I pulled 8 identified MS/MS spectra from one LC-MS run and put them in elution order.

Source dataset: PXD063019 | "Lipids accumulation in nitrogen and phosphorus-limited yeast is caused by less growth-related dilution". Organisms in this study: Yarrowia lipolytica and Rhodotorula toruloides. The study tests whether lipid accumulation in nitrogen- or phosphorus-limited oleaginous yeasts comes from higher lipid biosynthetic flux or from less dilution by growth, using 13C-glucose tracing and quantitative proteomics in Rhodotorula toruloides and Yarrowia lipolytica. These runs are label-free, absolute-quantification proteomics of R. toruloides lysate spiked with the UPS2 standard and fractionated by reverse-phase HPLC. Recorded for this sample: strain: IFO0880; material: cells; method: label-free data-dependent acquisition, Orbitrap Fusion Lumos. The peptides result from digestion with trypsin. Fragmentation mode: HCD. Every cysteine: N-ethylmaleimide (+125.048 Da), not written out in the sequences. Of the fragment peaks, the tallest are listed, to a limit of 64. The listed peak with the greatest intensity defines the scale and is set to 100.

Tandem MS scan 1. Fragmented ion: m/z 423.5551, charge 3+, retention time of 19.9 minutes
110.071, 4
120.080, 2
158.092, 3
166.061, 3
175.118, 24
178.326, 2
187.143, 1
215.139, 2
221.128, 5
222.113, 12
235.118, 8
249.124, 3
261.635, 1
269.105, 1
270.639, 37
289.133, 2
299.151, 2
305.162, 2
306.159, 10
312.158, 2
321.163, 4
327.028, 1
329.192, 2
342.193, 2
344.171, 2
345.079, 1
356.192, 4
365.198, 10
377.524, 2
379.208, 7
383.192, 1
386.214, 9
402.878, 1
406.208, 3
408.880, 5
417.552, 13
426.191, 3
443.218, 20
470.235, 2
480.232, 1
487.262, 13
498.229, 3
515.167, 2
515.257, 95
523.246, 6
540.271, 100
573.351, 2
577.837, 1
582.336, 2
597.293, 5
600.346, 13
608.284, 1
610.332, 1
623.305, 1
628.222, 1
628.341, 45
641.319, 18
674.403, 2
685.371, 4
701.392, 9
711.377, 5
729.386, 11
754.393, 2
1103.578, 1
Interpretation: RATGEITPHMR
Reliability: 99%
Backbone bonds with an ion: 8 of 10 | Measured neutral mass: 1267.643 Da
Interpreted peaks:
110.071, 4 H immonium
120.080, 2 ?
158.092, 3 y1-17
166.061, 3 ?
175.118, 24 y1
178.326, 2 ?
187.143, 1 int IT-28
215.139, 2 int IT
221.128, 5 ?
222.113, 12 y3^2+
235.118, 8 int PH
249.124, 3 b5-18^2+
261.635, 1 ?
269.105, 1 int HM
270.639, 37 y4^2+
289.133, 2 y2-17
299.151, 2 ?
305.162, 2 ?
306.159, 10 y2
312.158, 2 y5-18^2+
321.163, 4 y5^2+
327.028, 1 ?
329.192, 2 b3
342.193, 2 ?
344.171, 2 ?
345.079, 1 ?
356.192, 4 b7-18^2+
365.198, 10 b7^2+
377.524, 2 ?
379.208, 7 ?
383.192, 1 ?
386.214, 9 b4
402.878, 1 ?
406.208, 3 ?
408.880, 5 ?
417.552, 13 p-18^3+
426.191, 3 y3-17
443.218, 20 y3
470.235, 2 ?
480.232, 1 ?
487.262, 13 a5
498.229, 3 b5-17
515.167, 2 ?
515.257, 95 b5
523.246, 6 y4-17
540.271, 100 y4
573.351, 2 ?
577.837, 1 ?
582.336, 2 ?
597.293, 5 ?
600.346, 13 a6
608.284, 1 ?
610.332, 1 b6-18
623.305, 1 y5-18
628.222, 1 ?
628.341, 45 b6
641.319, 18 y5
674.403, 2 ?
685.371, 4 ?
701.392, 9 a7
711.377, 5 b7-18
729.386, 11 b7
754.393, 2 ?
1103.578, 1 ?

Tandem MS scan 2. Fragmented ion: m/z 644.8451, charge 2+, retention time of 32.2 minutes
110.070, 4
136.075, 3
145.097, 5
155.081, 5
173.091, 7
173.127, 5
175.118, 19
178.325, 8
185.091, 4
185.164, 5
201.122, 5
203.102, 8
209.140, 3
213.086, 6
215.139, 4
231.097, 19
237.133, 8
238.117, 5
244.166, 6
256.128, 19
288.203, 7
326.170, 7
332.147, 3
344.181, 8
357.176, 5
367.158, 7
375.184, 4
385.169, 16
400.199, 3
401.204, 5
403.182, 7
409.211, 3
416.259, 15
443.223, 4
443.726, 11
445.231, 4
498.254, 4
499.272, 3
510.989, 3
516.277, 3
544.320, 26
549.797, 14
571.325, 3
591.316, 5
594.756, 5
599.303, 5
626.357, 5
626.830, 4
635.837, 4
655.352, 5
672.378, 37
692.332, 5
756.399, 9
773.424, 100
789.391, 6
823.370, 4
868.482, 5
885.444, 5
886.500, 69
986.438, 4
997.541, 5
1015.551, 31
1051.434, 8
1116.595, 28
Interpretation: ATTELTQQQLR
Reliability: 99%
Backbone bonds with an ion: 9 of 10 | Measured neutral mass: 1287.676 Da
Interpreted peaks:
110.070, 4 ?
136.075, 3 ?
145.097, 5 a2
155.081, 5 b2-18
173.091, 7 b2
173.127, 5 ?
175.118, 19 y1
178.325, 8 ?
185.091, 4 int TT-18
185.164, 5 ?
201.122, 5 ?
203.102, 8 int TT
209.140, 3 ?
213.086, 6 int TE-18
215.139, 4 int LT
231.097, 19 int TE
237.133, 8 ?
238.117, 5 ?
244.166, 6 ?
256.128, 19 b3-18
288.203, 7 y2
326.170, 7 int TEL-18
332.147, 3 int TTE
344.181, 8 int TEL
357.176, 5 ?
367.158, 7 ?
375.184, 4 a4
385.169, 16 b4-18
400.199, 3 ?
401.204, 5 ?
403.182, 7 b4
409.211, 3 ?
416.259, 15 y3
443.223, 4 ?
443.726, 11 ?
445.231, 4 int TTEL
498.254, 4 b5-18
499.272, 3 y8-18^2+
510.989, 3 ?
516.277, 3 ?
544.320, 26 y4
549.797, 14 y9-18^2+
571.325, 3 ?
591.316, 5 ?
594.756, 5 ?
599.303, 5 b6-18
626.357, 5 ?
626.830, 4 ?
635.837, 4 p-18^2+
655.352, 5 y5-17
672.378, 37 y5
692.332, 5 ?
756.399, 9 y6-17
773.424, 100 y6
789.391, 6 ?
823.370, 4 ?
868.482, 5 ?
885.444, 5 ?
886.500, 69 y7
986.438, 4 ?
997.541, 5 y8-18
1015.551, 31 y8
1051.434, 8 ?
1116.595, 28 y9

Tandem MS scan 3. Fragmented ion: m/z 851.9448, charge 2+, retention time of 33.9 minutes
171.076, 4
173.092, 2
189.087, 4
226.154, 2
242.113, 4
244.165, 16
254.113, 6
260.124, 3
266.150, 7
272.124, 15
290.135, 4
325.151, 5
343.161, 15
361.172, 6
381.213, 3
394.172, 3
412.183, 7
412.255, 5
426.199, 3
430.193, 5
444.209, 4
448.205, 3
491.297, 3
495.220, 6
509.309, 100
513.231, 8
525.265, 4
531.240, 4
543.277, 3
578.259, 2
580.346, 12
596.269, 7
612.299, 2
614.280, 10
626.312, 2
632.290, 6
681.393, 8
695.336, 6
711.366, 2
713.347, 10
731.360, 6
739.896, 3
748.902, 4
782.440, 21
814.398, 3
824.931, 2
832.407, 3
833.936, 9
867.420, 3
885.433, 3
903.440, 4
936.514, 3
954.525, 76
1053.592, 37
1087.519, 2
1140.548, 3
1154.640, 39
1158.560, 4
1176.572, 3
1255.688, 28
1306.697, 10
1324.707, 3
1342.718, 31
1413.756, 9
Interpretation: TSTASTTVTATTAPPAPK
Reliability: 99%
Backbone bonds with an ion: 13 of 17 | Measured neutral mass: 1701.875 Da
Interpreted peaks:
171.076, 4 b2-18
173.092, 2 int TA
189.087, 4 b2
226.154, 2 y2-18
242.113, 4 int STA-18
244.165, 16 y2
254.113, 6 ?
260.124, 3 int STA
266.150, 7 int APP
272.124, 15 b3-18
290.135, 4 b3
325.151, 5 ?
343.161, 15 b4-18
361.172, 6 b4
381.213, 3 ?
394.172, 3 ?
412.183, 7 ?
412.255, 5 y4
426.199, 3 ?
430.193, 5 b5-18
444.209, 4 ?
448.205, 3 b5
491.297, 3 ?
495.220, 6 ?
509.309, 100 y5
513.231, 8 ?
525.265, 4 ?
531.240, 4 b6-18
543.277, 3 ?
578.259, 2 ?
580.346, 12 y6
596.269, 7 ?
612.299, 2 ?
614.280, 10 ?
626.312, 2 ?
632.290, 6 b7-18
681.393, 8 y7
695.336, 6 ?
711.366, 2 ?
713.347, 10 ?
731.360, 6 b8-18
739.896, 3 ?
748.902, 4 y16-18^2+
782.440, 21 y8
814.398, 3 ?
824.931, 2 ?
832.407, 3 b9-18
833.936, 9 ?
867.420, 3 ?
885.433, 3 ?
903.440, 4 b10-18
936.514, 3 y10-18
954.525, 76 y10
1053.592, 37 y11
1087.519, 2 ?
1140.548, 3 ?
1154.640, 39 y12
1158.560, 4 ?
1176.572, 3 b13-18
1255.688, 28 y13
1306.697, 10 ?
1324.707, 3 y14-18
1342.718, 31 y14
1413.756, 9 y15

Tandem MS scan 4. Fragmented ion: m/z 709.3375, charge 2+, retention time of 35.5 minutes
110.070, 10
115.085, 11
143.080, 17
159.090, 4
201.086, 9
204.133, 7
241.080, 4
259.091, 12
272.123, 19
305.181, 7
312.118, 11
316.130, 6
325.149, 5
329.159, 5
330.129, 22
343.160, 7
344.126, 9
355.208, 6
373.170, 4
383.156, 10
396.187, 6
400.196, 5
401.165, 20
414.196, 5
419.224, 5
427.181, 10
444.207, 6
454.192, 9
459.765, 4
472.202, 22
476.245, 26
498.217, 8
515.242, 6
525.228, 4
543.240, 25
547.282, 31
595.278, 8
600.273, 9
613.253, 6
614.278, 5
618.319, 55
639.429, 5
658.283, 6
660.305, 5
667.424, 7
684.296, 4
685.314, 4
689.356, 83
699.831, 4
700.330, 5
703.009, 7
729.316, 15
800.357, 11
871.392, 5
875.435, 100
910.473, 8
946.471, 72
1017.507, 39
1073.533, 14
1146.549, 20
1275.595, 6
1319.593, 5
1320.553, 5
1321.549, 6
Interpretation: AAEEAAWAAAGNTGK
Reliability: 99%
Backbone bonds with an ion: 12 of 14 | Measured neutral mass: 1416.660 Da
Interpreted peaks:
110.070, 10 ?
115.085, 11 a2
143.080, 17 b2
159.090, 4 W immonium
201.086, 9 int AE
204.133, 7 y2
241.080, 4 int EE-18
259.091, 12 int EE
272.123, 19 b3
305.181, 7 y3
312.118, 11 int AEE-18
316.130, 6 ?
325.149, 5 ?
329.159, 5 int AAW
330.129, 22 int AEE
343.160, 7 ?
344.126, 9 ?
355.208, 6 ?
373.170, 4 a4
383.156, 10 b4-18
396.187, 6 ?
400.196, 5 int AAWA
401.165, 20 b4
414.196, 5 ?
419.224, 5 y4
427.181, 10 ?
444.207, 6 a5
454.192, 9 b5-18
459.765, 4 ?
472.202, 22 b5
476.245, 26 y5
498.217, 8 ?
515.242, 6 a6
525.228, 4 b6-18
543.240, 25 b6
547.282, 31 y6
595.278, 8 ?
600.273, 9 ?
613.253, 6 ?
614.278, 5 ?
618.319, 55 y7
639.429, 5 ?
658.283, 6 ?
660.305, 5 ?
667.424, 7 ?
684.296, 4 ?
685.314, 4 ?
689.356, 83 y8
699.831, 4 ?
700.330, 5 p-18^2+
703.009, 7 ?
729.316, 15 b7
800.357, 11 b8
871.392, 5 b9
875.435, 100 y9
910.473, 8 ?
946.471, 72 y10
1017.507, 39 y11
1073.533, 14 ?
1146.549, 20 y12
1275.595, 6 y13
1319.593, 5 ?
1320.553, 5 ?
1321.549, 6 ?

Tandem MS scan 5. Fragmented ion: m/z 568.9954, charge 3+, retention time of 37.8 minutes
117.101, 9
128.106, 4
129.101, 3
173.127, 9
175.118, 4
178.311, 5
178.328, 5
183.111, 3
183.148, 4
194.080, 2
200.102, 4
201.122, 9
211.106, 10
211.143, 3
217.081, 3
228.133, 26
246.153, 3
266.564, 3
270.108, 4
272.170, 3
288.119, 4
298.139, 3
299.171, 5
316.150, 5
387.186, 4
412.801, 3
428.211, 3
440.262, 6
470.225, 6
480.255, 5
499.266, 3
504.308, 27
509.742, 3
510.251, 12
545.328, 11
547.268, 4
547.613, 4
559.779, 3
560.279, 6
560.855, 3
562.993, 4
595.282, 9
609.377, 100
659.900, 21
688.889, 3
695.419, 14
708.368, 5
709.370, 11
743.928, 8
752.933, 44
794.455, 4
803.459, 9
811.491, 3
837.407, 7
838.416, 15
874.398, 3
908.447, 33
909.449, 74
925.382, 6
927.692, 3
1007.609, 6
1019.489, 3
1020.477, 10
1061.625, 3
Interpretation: VTDATPIPVPGTRPRK
Reliability: 99%
Backbone bonds with an ion: 8 of 15 | Measured neutral mass: 1703.964 Da
Interpreted peaks:
117.101, 9 ?
128.106, 4 ?
129.101, 3 y1-18
173.127, 9 a2
175.118, 4 ?
178.311, 5 ?
178.328, 5 ?
183.111, 3 b2-18
183.148, 4 int PI-28
194.080, 2 ?
200.102, 4 ?
201.122, 9 b2
211.106, 10 ?
211.143, 3 int PI
217.081, 3 int TD
228.133, 26 ?
246.153, 3 ?
266.564, 3 ?
270.108, 4 int TDA-18
272.170, 3 ?
288.119, 4 int TDA
298.139, 3 b3-18
299.171, 5 ?
316.150, 5 b3
387.186, 4 b4
412.801, 3 ?
428.211, 3 ?
440.262, 6 ?
470.225, 6 b5-18
480.255, 5 ?
499.266, 3 ?
504.308, 27 y9^2+
509.742, 3 ?
510.251, 12 ?
545.328, 11 ?
547.268, 4 ?
547.613, 4 ?
559.779, 3 ?
560.279, 6 ?
560.855, 3 y10^2+
562.993, 4 p-18^3+
595.282, 9 ?
609.377, 100 y11^2+
659.900, 21 y12^2+
688.889, 3 ?
695.419, 14 y13^2+
708.368, 5 ?
709.370, 11 ?
743.928, 8 y14-18^2+
752.933, 44 y14^2+
794.455, 4 y7-17
803.459, 9 y15^2+
811.491, 3 y7
837.407, 7 ?
838.416, 15 ?
874.398, 3 ?
908.447, 33 ?
909.449, 74 ?
925.382, 6 ?
927.692, 3 ?
1007.609, 6 y9
1019.489, 3 ?
1020.477, 10 ?
1061.625, 3 ?

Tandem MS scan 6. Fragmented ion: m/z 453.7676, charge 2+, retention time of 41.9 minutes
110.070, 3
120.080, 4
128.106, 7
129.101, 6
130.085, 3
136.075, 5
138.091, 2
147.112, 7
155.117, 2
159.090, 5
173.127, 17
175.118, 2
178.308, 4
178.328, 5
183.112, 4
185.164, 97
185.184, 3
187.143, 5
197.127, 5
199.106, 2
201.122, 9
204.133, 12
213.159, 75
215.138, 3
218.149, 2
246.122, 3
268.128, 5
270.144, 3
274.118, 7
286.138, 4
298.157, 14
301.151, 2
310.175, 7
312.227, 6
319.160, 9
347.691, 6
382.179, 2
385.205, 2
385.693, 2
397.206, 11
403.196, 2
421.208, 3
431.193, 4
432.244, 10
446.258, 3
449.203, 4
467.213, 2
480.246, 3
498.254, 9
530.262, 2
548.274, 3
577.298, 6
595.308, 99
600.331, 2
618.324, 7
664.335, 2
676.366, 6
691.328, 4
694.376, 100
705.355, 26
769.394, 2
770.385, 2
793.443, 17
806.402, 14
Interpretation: LVVPTSYK
Reliability: 99%
Backbone bonds with an ion: 7 of 7 | Measured neutral mass: 905.521 Da
Interpreted peaks:
110.070, 3 ?
120.080, 4 ?
128.106, 7 ?
129.101, 6 y1-18
130.085, 3 y1-17
136.075, 5 Y immonium
138.091, 2 ?
147.112, 7 y1
155.117, 2 ?
159.090, 5 ?
173.127, 17 ?
175.118, 2 ?
178.308, 4 ?
178.328, 5 ?
183.112, 4 ?
185.164, 97 a2
185.184, 3 ?
187.143, 5 ?
197.127, 5 int VP
199.106, 2 int PT
201.122, 9 ?
204.133, 12 ?
213.159, 75 b2
215.138, 3 ?
218.149, 2 ?
246.122, 3 ?
268.128, 5 int PTS-18
270.144, 3 ?
274.118, 7 ?
286.138, 4 int PTS
298.157, 14 y5^2+
301.151, 2 ?
310.175, 7 y2
312.227, 6 b3
319.160, 9 ?
347.691, 6 y6^2+
382.179, 2 ?
385.205, 2 int VPTS
385.693, 2 ?
397.206, 11 y3
403.196, 2 ?
421.208, 3 ?
431.193, 4 ?
432.244, 10 ?
446.258, 3 ?
449.203, 4 int PTSY
467.213, 2 ?
480.246, 3 y4-18
498.254, 9 y4
530.262, 2 ?
548.274, 3 ?
577.298, 6 y5-18
595.308, 99 y5
600.331, 2 ?
618.324, 7 ?
664.335, 2 ?
676.366, 6 y6-18
691.328, 4 ?
694.376, 100 y6
705.355, 26 ?
769.394, 2 ?
770.385, 2 ?
793.443, 17 y7
806.402, 14 ?

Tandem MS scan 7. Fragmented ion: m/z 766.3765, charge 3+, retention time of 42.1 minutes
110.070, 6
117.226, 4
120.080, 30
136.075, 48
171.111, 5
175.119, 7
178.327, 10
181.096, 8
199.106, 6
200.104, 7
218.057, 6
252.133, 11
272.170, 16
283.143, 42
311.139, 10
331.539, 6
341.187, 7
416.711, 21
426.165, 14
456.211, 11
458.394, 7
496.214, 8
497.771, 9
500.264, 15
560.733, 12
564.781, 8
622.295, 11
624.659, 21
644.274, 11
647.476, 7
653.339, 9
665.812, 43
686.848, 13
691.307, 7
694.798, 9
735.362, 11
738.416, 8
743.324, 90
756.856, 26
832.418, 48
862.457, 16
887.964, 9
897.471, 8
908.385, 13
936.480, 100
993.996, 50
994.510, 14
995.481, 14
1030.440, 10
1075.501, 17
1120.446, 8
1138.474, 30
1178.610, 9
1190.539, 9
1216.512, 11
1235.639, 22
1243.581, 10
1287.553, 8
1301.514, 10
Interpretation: FYDPSTTIHGPSPPSSKPEPR
Reliability: 99%
Backbone bonds with an ion: 10 of 20 | Measured neutral mass: 2296.108 Da
Interpreted peaks:
110.070, 6 H immonium
117.226, 4 ?
120.080, 30 F immonium
136.075, 48 Y immonium
171.111, 5 ?
175.119, 7 y1
178.327, 10 ?
181.096, 8 ?
199.106, 6 ?
200.104, 7 ?
218.057, 6 ?
252.133, 11 ?
272.170, 16 y2
283.143, 42 a2
311.139, 10 b2
331.539, 6 ?
341.187, 7 ?
416.711, 21 ?
426.165, 14 b3
456.211, 11 ?
458.394, 7 ?
496.214, 8 ?
497.771, 9 y9^2+
500.264, 15 ?
560.733, 12 ?
564.781, 8 ?
622.295, 11 ?
624.659, 21 y18^3+
644.274, 11 ?
647.476, 7 ?
653.339, 9 ?
665.812, 43 ?
686.848, 13 y13^2+
691.307, 7 ?
694.798, 9 ?
735.362, 11 ?
738.416, 8 ?
743.324, 90 ?
756.856, 26 ?
832.418, 48 ?
862.457, 16 ?
887.964, 9 y17^2+
897.471, 8 y8
908.385, 13 ?
936.480, 100 y18^2+
993.996, 50 y19^2+
994.510, 14 ?
995.481, 14 ?
1030.440, 10 ?
1075.501, 17 ?
1120.446, 8 ?
1138.474, 30 ?
1178.610, 9 y11
1190.539, 9 ?
1216.512, 11 ?
1235.639, 22 y12
1243.581, 10 ?
1287.553, 8 ?
1301.514, 10 ?

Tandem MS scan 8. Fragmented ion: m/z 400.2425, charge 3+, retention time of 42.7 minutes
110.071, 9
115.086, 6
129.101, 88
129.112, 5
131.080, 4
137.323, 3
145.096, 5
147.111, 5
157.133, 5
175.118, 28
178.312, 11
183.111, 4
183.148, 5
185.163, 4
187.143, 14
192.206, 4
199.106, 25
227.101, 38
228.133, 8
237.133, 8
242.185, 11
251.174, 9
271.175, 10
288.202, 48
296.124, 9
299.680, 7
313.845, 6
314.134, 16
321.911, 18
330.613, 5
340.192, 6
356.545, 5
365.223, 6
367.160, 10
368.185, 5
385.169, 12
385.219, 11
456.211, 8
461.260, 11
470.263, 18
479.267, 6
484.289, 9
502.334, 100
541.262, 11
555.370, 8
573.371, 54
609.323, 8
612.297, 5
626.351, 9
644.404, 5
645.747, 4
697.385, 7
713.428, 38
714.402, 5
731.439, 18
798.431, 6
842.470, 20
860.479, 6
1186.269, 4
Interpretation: LKPESAATLLR
Reliability: 99%
Backbone bonds with an ion: 9 of 10 | Measured neutral mass: 1197.706 Da
Interpreted peaks:
110.071, 9 ?
115.086, 6 ?
129.101, 88 ?
129.112, 5 R immonium
131.080, 4 ?
137.323, 3 ?
145.096, 5 ?
147.111, 5 ?
157.133, 5 ?
175.118, 28 y1
178.312, 11 ?
183.111, 4 ?
183.148, 5 ?
185.163, 4 ?
187.143, 14 ?
192.206, 4 ?
199.106, 25 int PE-28
227.101, 38 int PE
228.133, 8 ?
237.133, 8 ?
242.185, 11 b2
251.174, 9 ?
271.175, 10 y2-17
288.202, 48 y2
296.124, 9 int PES-18
299.680, 7 ?
313.845, 6 ?
314.134, 16 int PES
321.911, 18 ?
330.613, 5 ?
340.192, 6 b7-18^2+
356.545, 5 ?
365.223, 6 ?
367.160, 10 ?
368.185, 5 ?
385.169, 12 int PESA
385.219, 11 ?
456.211, 8 ?
461.260, 11 ?
470.263, 18 y9-18^2+
479.267, 6 y9^2+
484.289, 9 ?
502.334, 100 y4
541.262, 11 ?
555.370, 8 ?
573.371, 54 y5
609.323, 8 b6-17
612.297, 5 ?
626.351, 9 b6
644.404, 5 y6
645.747, 4 ?
697.385, 7 b7
713.428, 38 y7-18
714.402, 5 y7-17
731.439, 18 y7
798.431, 6 b8
842.470, 20 y8-18
860.479, 6 y8
1186.269, 4 ?